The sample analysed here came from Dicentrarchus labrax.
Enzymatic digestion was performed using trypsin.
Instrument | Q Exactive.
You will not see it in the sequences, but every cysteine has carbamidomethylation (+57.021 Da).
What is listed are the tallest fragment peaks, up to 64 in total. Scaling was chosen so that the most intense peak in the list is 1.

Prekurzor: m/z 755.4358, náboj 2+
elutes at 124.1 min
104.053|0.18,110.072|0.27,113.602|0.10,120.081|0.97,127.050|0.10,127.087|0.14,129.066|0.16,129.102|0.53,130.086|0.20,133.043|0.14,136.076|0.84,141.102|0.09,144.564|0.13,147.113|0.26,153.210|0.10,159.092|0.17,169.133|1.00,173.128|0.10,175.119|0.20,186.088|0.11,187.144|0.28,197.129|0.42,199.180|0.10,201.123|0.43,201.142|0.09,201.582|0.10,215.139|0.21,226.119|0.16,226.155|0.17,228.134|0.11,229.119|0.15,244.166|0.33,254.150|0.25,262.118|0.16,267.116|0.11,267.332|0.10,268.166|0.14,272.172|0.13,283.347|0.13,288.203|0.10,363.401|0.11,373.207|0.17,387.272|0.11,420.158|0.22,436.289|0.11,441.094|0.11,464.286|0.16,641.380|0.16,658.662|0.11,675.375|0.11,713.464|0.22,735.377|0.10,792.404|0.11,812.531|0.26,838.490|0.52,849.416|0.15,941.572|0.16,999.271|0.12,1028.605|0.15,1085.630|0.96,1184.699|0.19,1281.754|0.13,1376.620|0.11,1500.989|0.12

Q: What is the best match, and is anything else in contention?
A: DLPVGSEVNVLVLR
Confidence: almost certain

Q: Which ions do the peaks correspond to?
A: {"175.119": "y(1)", "288.203": "y(2)", "387.272": "y(3)", "713.464": "y(6)", "812.531": "y(7)", "941.572": "y(8)", "1028.605": "y(9)", "1085.630": "y(10)", "1184.699": "y(11)", "1281.754": "y(12)", "641.380": "y(12)^2+", "229.119": "b(2)", "201.123": "a(2)", "254.150": "internal-PVG"}

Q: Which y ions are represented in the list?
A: y1, y2, y3, y6, y7, y8, y9, y10, y11 and y12.

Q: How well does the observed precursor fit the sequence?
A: Referenced to the computed m/z of 755.4354, the error is +0.5 ppm.